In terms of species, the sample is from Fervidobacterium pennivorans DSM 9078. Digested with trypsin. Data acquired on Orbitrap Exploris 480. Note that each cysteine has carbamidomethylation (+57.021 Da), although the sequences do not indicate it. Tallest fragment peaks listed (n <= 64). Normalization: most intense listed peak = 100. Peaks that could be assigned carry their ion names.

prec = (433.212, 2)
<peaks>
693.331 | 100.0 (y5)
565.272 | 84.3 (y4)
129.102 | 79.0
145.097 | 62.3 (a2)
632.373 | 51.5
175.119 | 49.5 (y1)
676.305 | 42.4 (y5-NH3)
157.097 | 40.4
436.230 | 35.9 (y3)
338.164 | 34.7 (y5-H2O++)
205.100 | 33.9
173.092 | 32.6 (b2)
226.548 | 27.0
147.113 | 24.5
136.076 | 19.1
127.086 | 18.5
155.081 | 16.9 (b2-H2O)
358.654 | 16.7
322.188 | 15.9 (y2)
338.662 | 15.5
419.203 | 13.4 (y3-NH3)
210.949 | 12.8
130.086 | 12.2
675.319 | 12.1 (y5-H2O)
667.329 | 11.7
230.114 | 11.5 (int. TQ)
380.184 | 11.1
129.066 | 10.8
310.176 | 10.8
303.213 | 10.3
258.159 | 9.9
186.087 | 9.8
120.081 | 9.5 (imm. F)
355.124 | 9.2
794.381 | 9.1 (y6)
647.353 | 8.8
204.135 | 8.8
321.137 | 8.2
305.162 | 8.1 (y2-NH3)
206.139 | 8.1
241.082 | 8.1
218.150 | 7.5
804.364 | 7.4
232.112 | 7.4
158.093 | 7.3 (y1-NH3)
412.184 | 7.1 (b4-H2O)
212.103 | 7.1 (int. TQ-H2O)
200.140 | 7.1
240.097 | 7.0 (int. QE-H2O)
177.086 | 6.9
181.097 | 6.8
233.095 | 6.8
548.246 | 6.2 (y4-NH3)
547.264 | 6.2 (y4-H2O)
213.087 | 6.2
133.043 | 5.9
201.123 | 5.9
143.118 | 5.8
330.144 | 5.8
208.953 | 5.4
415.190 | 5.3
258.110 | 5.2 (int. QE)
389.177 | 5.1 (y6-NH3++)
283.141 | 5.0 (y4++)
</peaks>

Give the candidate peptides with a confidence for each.
ATQENFR
Confidence: 0.99

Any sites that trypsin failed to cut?
No missed cleavages.

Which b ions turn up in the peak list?
b2.